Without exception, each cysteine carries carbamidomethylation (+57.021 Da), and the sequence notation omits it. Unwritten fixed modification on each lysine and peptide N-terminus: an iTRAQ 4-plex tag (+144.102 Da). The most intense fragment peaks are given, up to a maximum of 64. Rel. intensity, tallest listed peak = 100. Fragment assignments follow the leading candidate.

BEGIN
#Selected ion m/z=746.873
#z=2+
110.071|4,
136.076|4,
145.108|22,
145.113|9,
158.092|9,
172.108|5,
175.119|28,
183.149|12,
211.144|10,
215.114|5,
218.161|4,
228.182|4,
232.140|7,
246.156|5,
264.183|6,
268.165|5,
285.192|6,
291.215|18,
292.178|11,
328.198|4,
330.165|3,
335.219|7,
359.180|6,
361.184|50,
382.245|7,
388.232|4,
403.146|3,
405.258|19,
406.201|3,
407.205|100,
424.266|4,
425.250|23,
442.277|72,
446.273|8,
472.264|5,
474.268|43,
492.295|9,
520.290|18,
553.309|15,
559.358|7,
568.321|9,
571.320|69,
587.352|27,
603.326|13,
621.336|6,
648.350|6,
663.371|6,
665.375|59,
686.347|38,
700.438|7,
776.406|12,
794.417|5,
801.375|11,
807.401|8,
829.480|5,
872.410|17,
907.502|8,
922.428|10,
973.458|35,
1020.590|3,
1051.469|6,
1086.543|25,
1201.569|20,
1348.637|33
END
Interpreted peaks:
175.119,y1
232.140,y2
442.277,y4
571.320,y5
686.347,y6
801.375,y7
872.410,y8
973.458,y9
1086.543,y10
1201.569,y11
292.178,b1
407.205,b2
520.290,b3
621.336,b4
807.401,b6
922.428,b7
1051.469,b8
158.092,y1-NH3
215.114,y2-NH3
328.198,y3-NH3
424.266,y4-H2O
425.250,y4-NH3
553.309,y5-H2O
603.326,b4-H2O
264.183,a1
492.295,a3
183.149,int PL-CO
211.144,int PL
268.165,int PLG
330.165,int DIT
403.146,int TADD
145.108,cleaved tag
Proposed sequence: FDITADDEPLGR (99%)
Mods: only the fixed ones
Formula: C62[13C]3H101N16[15N]O23
Source protein: Peptidyl-prolyl cis-trans isomerase A (Ppia, P17742)
Protein's organism: Mus musculus
Cleavage: one end was not made by the enzyme
Order not shown by the fragments: P9-L10

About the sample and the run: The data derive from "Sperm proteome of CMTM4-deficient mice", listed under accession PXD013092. Sample source (organism): Mus musculus. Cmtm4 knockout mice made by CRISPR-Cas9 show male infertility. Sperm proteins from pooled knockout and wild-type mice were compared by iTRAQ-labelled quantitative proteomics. Sample conditions: material: sperm; itraq mix: Cmtm4 knockout and wild type. Digestion: trypsin. The mass spectrometer was Q Exactive.